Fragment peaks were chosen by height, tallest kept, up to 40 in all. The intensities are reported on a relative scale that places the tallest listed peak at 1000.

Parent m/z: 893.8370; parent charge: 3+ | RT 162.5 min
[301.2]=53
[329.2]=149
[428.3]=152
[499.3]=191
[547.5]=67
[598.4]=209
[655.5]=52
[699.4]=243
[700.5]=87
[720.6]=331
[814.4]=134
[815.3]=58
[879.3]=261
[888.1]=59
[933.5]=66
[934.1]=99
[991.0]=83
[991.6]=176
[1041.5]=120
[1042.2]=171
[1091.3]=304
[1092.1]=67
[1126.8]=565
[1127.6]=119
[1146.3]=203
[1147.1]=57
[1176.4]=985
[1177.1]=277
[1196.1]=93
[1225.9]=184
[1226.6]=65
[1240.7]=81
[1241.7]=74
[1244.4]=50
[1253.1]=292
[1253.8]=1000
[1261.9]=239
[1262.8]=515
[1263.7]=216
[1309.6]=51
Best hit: (+229.16)-VVAVTPTTLELGWLRPQAEVDR (very likely)
PTMs: a TMT 6/10/11-plex tag on the N-terminus | Calculated monoisotopic mass: 2678.4958 Da | Precursor error: -2.5 ppm | Matched intensity: 56% | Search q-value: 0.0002 | From protein: Tenascin-X (TNXB, P22105) | Protein positions: 848-869 | Taxon: Homo sapiens | Neutral mass: 2678.489 Da | Order not shown by the fragments: P6-E10, L11-R15, P16-E19
Labelled peaks:
y21(2+): 1176.4
y20(2+): 1126.8
y12(2+): 720.6
y19(2+): 1091.3
b21(2+): 1253.1
b5: 699.4
b4: 598.4
b19(2+): 1146.3
b3: 499.3
b2: 428.3
b1: 329.2
y7: 814.4
y18(2+): 1041.5
b20(2+): 1196.1
b5+i: 700.5
y17(2+): 991.0
b10: 1240.7
b10+i: 1241.7
prec-H2O(3+): 888.1
y7+i: 815.3
a1: 301.2
y11-NH3: 1309.6
b21-H2O(2+): 1244.4

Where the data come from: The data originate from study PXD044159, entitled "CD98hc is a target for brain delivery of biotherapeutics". The sample originates from Homo sapiens. Brain capillaries lysed in DDM buffer, sonicated, reduced/alkylated, TCA-precipitated, LysC/trypsin digested, TMT 10-plex labelled, pooled, high-pH reversed-phase fractionated into 8 fractions; LC-MS2/MS3 on Orbitrap Fusion. Digestion protease: trypsin. Instrument: Orbitrap Fusion, CID. Fragment tolerance: 0.5 m/z.